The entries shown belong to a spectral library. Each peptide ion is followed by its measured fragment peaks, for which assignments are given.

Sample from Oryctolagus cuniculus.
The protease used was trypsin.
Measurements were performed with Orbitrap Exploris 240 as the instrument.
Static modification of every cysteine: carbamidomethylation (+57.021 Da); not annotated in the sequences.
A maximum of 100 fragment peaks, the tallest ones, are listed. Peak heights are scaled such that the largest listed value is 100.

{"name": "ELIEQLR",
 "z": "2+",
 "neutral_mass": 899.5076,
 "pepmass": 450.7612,
 "x": [110.071, 112.087, 115.087, 116.071, 120.081, 129.066, 129.102, 130.050, 130.087, 136.076, 141.066, 143.118, 147.113, 155.081, 158.093, 159.100, 167.081, 168.066, 173.093, 175.119, 183.077, 195.076, 197.129, 199.180, 201.087, 207.113, 209.104, 213.087, 215.139, 219.149, 225.124, 231.098, 240.098, 241.082, 242.151, 243.134, 247.109, 258.110, 271.175, 284.126, 287.098, 287.150, 288.203, 305.161, 310.214, 312.121, 322.188, 327.695, 337.638, 352.643, 353.089, 364.644, 366.151, 371.194, 372.148, 379.207, 379.649, 381.155, 381.225, 385.652, 386.147, 391.207, 391.655, 394.660, 399.236, 400.660, 406.663, 407.157, 409.220, 409.666, 410.112, 415.666, 416.262, 424.672, 447.172, 456.176, 456.676, 465.180, 471.185, 471.681, 474.188, 476.690, 480.190, 491.699, 492.192, 509.708, 519.268, 520.253, 527.294, 528.286, 537.278, 545.304, 550.298, 557.333, 572.354, 650.359, 654.381, 658.388, 683.385, 771.474],
 "i": [9, 8, 6, 6, 37, 19, 14, 8, 5, 11, 4, 4, 8, 7, 18, 4, 14, 4, 3, 67, 4, 26, 33, 8, 8, 6, 6, 18, 65, 10, 9, 14, 5, 22, 4, 18, 4, 4, 8, 4, 4, 5, 14, 6, 4, 5, 19, 5, 4, 4, 4, 4, 4, 6, 5, 9, 7, 6, 3, 10, 5, 13, 4, 9, 6, 13, 8, 5, 43, 16, 5, 16, 35, 16, 4, 5, 7, 9, 3, 3, 3, 4, 4, 3, 4, 3, 5, 17, 17, 8, 18, 100, 4, 7, 9, 5, 10, 79, 4, 5],
 "ion": ["", "immonium R-NH3", "", "", "", "", "", "", "", "", "", "", "", "", "y1-NH3", "", "", "", "", "y1", "", "", "", "", "", "", "", "", "a2", "", "b2-H2O", "", "", "", "", "b2", "", "", "y2-NH3", "", "", "", "y2", "", "", "", "", "", "", "", "", "", "", "int IEQ", "", "", "", "", "", "", "", "", "", "", "y3-NH3", "", "", "", "", "", "", "", "y3", "", "", "", "", "", "", "", "", "", "", "", "", "", "", "", "y4-H2O", "", "", "y4", "", "", "", "", "", "y5", "", "y6"]}
Estimated probability: 95%
Other possibilities: EILEQLR, probability 5%

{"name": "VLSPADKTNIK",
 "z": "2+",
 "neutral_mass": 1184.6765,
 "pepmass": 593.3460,
 "x": [110.071, 112.087, 115.086, 129.066, 129.102, 130.086, 136.075, 141.102, 147.113, 157.097, 169.097, 171.114, 173.092, 173.129, 175.119, 181.096, 185.092, 185.165, 199.108, 200.140, 201.123, 213.160, 216.098, 226.118, 238.119, 244.130, 252.136, 256.129, 260.197, 274.188, 284.124, 285.011, 300.192, 329.183, 355.070, 356.705, 357.212, 371.153, 374.241, 395.228, 412.216, 434.750, 435.245, 443.753, 457.278, 469.255, 469.756, 475.287, 477.245, 478.265, 487.269, 499.249, 510.800, 513.269, 523.300, 536.311, 536.802, 543.810, 544.311, 545.311, 554.313, 564.273, 572.304, 582.288, 584.335, 600.298, 603.382, 604.403, 609.301, 615.342, 627.311, 643.344, 666.394, 696.334, 700.407, 701.390, 712.402, 714.341, 718.409, 722.380, 723.368, 740.393, 771.435, 772.425, 789.447, 799.438, 809.418, 816.382, 827.428, 868.485, 869.489, 886.500, 926.497, 940.499, 955.518, 956.513, 973.532, 988.472, 1086.594, 1087.620],
 "i": [14, 4, 5, 3, 34, 16, 6, 10, 27, 20, 9, 3, 3, 5, 17, 4, 14, 100, 5, 3, 11, 69, 4, 5, 5, 6, 2, 5, 5, 4, 12, 3, 11, 3, 5, 3, 3, 9, 6, 6, 11, 3, 5, 79, 5, 3, 3, 16, 5, 11, 43, 7, 12, 4, 3, 5, 3, 3, 5, 49, 5, 4, 4, 4, 3, 7, 22, 4, 2, 2, 11, 6, 6, 5, 3, 4, 5, 10, 30, 2, 3, 23, 3, 3, 38, 5, 4, 7, 15, 4, 5, 55, 3, 3, 5, 6, 54, 3, 5, 3],
 "ion": ["", "", "", "", "y1-H2O", "y1-NH3", "", "int PA-CO", "y1", "int SP-CO", "int PA", "", "", "int LS-CO", "", "", "int SP", "a2", "", "", "int LS", "b2", "int TN", "", "int SPA-H2O", "int DK", "", "int SPA", "y2", "", "int PAD", "", "b3", "int TNI", "", "", "y3-NH3", "int SPAD", "y3", "y7++", "int PADK", "y8-H2O++", "", "y8++", "y4-H2O", "", "", "y4", "", "y9-H2O++", "y9++", "", "", "int PADKT", "", "", "", "y10++", "", "", "", "", "", "", "parent-H2O++", "", "y5", "", "", "", "int PADKTN", "", "", "", "", "y6-NH3", "", "", "y6", "", "", "", "y7-H2O", "y7-NH3", "y7", "", "", "", "", "y8-H2O", "", "y8", "b9", "", "y9-H2O", "y9-NH3", "y9", "", "", ""]}
Estimated probability: 99%

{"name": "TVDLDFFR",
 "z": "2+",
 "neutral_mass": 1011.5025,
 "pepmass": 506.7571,
 "x": [110.071, 112.077, 112.087, 113.071, 115.086, 116.071, 120.066, 120.081, 128.107, 129.066, 129.102, 130.065, 130.086, 132.081, 136.076, 141.066, 141.102, 143.118, 146.060, 147.113, 155.118, 157.097, 158.092, 159.077, 159.091, 163.112, 169.097, 170.060, 171.078, 173.129, 174.055, 175.089, 175.119, 177.102, 183.113, 183.149, 185.165, 187.089, 187.107, 187.144, 190.098, 197.129, 199.181, 201.123, 211.144, 213.087, 214.155, 215.102, 215.139, 218.150, 226.120, 229.119, 233.165, 235.108, 243.134, 245.166, 261.159, 263.103, 267.151, 269.124, 278.104, 286.150, 287.137, 290.186, 292.100, 295.143, 304.162, 305.159, 316.149, 322.187, 334.646, 338.209, 339.205, 344.145, 361.194, 370.166, 406.158, 433.202, 434.214, 449.650, 452.229, 463.216, 469.256, 490.241, 491.215, 546.288, 567.259, 584.283, 584.382, 631.338, 657.317, 658.329, 675.333, 677.348, 697.364, 788.414, 795.365, 811.307, 812.395, 911.460],
 "i": [10, 1, 3, 1, 4, 4, 1, 36, 8, 3, 15, 8, 4, 2, 8, 1, 3, 3, 1, 6, 4, 3, 8, 1, 4, 1, 2, 2, 1, 100, 3, 5, 30, 7, 2, 3, 1, 1, 2, 2, 2, 7, 2, 17, 2, 2, 1, 1, 5, 2, 3, 5, 2, 3, 4, 2, 2, 2, 3, 2, 3, 3, 2, 4, 1, 2, 6, 7, 4, 2, 6, 2, 2, 9, 3, 5, 2, 4, 1, 1, 2, 1, 23, 1, 2, 11, 1, 8, 2, 2, 3, 2, 8, 3, 16, 2, 2, 2, 45, 3],
 "ion": ["", "", "immonium R-NH3", "", "", "", "", "immonium F", "", "", "", "", "", "", "", "", "", "", "", "", "", "", "y1-NH3", "", "", "", "", "", "", "a2", "", "", "y1", "", "b2-H2O", "", "", "", "int VD-CO", "", "", "", "", "b2", "", "", "", "int VD", "", "", "", "int DL", "", "int DF-CO", "", "", "", "int DF", "int FF-CO", "", "", "", "", "", "", "int FF", "", "y2-NH3", "b3", "y2", "", "", "", "int DLD", "", "", "", "", "", "", "y3-NH3", "", "y3", "", "int DLDF", "", "y4-NH3", "y4", "", "", "", "", "", "", "y5", "", "y6-NH3", "", "y6", "y7"]}
Estimated probability: 99%

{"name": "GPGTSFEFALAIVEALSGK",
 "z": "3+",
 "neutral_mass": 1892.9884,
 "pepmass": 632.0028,
 "x": [110.071, 120.081, 129.103, 130.065, 130.086, 133.087, 136.076, 147.113, 149.060, 157.134, 173.130, 175.119, 185.129, 185.165, 201.124, 204.134, 213.126, 228.889, 229.118, 249.112, 291.167, 321.044, 370.049, 404.256, 439.254, 475.286, 586.319, 604.331, 611.114, 640.284, 703.396, 816.485, 838.413, 894.395],
 "i": [14, 87, 35, 11, 23, 15, 17, 27, 16, 23, 20, 17, 17, 14, 14, 15, 10, 11, 22, 100, 50, 17, 13, 14, 11, 26, 17, 49, 16, 15, 51, 26, 12, 21],
 "ion": ["", "immonium F", "y1-H2O", "", "y1-NH3", "", "", "y1", "", "int AL-CO", "int LS-CO", "", "int AL", "", "int LS", "y2", "", "", "int VE", "", "y3", "", "", "", "", "y5", "y6-H2O", "y6", "", "", "y7", "y8", "", "b9"]}
Estimated probability: 99%

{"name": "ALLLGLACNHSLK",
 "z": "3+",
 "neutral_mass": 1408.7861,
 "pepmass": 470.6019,
 "x": [110.071, 112.087, 115.087, 116.071, 119.050, 120.081, 129.066, 129.102, 130.066, 130.086, 133.044, 136.076, 143.118, 147.078, 147.113, 157.134, 158.093, 159.092, 167.082, 169.134, 170.061, 171.113, 171.150, 173.129, 175.119, 177.104, 183.150, 185.129, 185.166, 197.129, 199.181, 200.104, 201.123, 207.114, 211.145, 212.104, 215.139, 221.129, 223.156, 226.119, 227.176, 229.121, 230.093, 235.109, 242.150, 243.136, 244.166, 246.128, 246.158, 249.125, 251.149, 258.091, 260.198, 269.124, 270.181, 272.172, 280.169, 284.198, 286.151, 290.146, 300.157, 303.179, 309.639, 347.232, 348.113, 371.173, 391.169, 400.194, 409.222, 415.201, 417.221, 420.097, 427.035, 443.030, 459.269, 500.263, 502.225, 505.189, 530.305, 533.181, 535.183, 571.357, 581.283, 595.298, 601.343, 639.285, 646.273, 671.420, 684.440, 758.361, 764.402, 767.361, 770.492, 781.334, 825.443, 829.401, 844.473, 853.391, 938.437, 999.503],
 "i": [94, 14, 21, 9, 5, 76, 8, 53, 13, 25, 5, 100, 34, 5, 34, 72, 14, 35, 7, 11, 5, 29, 6, 5, 71, 6, 6, 39, 6, 18, 52, 6, 10, 6, 8, 7, 18, 42, 15, 6, 14, 5, 18, 5, 9, 6, 39, 8, 7, 11, 12, 43, 7, 5, 7, 6, 5, 12, 9, 18, 8, 12, 7, 6, 14, 7, 12, 13, 11, 7, 20, 46, 7, 14, 8, 9, 28, 7, 18, 30, 6, 70, 21, 9, 22, 10, 7, 10, 31, 10, 7, 9, 8, 6, 6, 21, 41, 7, 20, 13],
 "ion": ["immonium H", "", "", "", "", "", "", "y1-H2O", "", "y1-NH3", "immonium C(cam)", "", "", "", "y1", "a2", "", "", "", "", "", "", "", "", "", "", "", "b2", "", "", "", "", "", "", "", "", "", "", "", "", "", "", "", "", "", "", "", "", "", "", "", "", "y2", "", "", "", "", "", "", "", "", "", "", "y3", "", "y6-NH3++", "", "", "", "y7++", "", "", "", "", "", "y9++", "", "", "", "", "", "", "", "", "", "", "", "", "", "y6", "", "", "", "", "", "y7", "", "", "", "y9"]}
Estimated probability: 99%

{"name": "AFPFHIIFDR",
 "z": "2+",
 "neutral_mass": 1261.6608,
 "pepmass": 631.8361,
 "x": [110.071, 115.086, 116.071, 120.081, 127.087, 129.066, 129.102, 130.065, 130.086, 133.043, 136.076, 141.102, 143.118, 147.113, 155.081, 157.134, 158.093, 159.091, 165.055, 169.097, 169.134, 170.060, 171.113, 173.128, 175.119, 181.097, 182.081, 183.113, 183.149, 185.130, 185.165, 186.124, 187.106, 191.118, 197.128, 199.108, 199.181, 201.123, 212.103, 213.086, 213.160, 215.140, 216.097, 217.135, 219.112, 219.149, 223.156, 227.176, 229.118, 230.113, 233.165, 234.146, 240.098, 243.134, 249.160, 251.150, 258.108, 258.145, 260.197, 276.158, 277.154, 285.134, 292.130, 293.111, 309.157, 310.141, 326.244, 327.169, 357.176, 382.188, 386.205, 387.190, 400.726, 404.213, 439.326, 508.235, 515.246, 522.785, 533.257, 550.298, 552.282, 553.331, 566.368, 605.328, 647.325, 663.385, 672.399, 696.348, 700.392, 724.328, 785.486, 800.446, 835.391, 850.424, 879.443, 922.416, 947.512, 984.478, 1044.567, 1082.456],
 "i": [37, 5, 8, 100, 5, 5, 51, 22, 19, 13, 52, 11, 6, 28, 6, 9, 7, 19, 7, 7, 7, 6, 7, 6, 34, 6, 10, 6, 7, 6, 32, 7, 5, 14, 11, 6, 13, 11, 4, 5, 30, 5, 5, 11, 7, 6, 6, 11, 9, 7, 6, 8, 5, 5, 11, 4, 9, 6, 8, 7, 6, 5, 13, 8, 7, 5, 16, 6, 7, 7, 8, 12, 11, 8, 5, 8, 4, 5, 8, 18, 6, 6, 5, 7, 12, 18, 10, 5, 14, 7, 8, 14, 7, 5, 6, 8, 7, 5, 13, 6],
 "ion": ["immonium H", "", "", "immonium F", "", "", "", "", "", "", "", "", "", "", "", "", "y1-NH3", "", "", "", "", "", "", "", "y1", "", "", "", "", "", "", "", "", "a2", "", "", "", "", "", "", "", "", "", "", "b2", "", "", "", "", "", "", "", "", "", "", "", "", "", "", "", "", "", "", "", "", "", "", "", "", "int PFH", "", "", "y6++", "", "", "", "", "y8++", "", "y4", "", "", "", "", "", "y5", "", "", "", "", "", "y6", "", "", "", "", "y7", "", "y8", ""]}
Estimated probability: 99%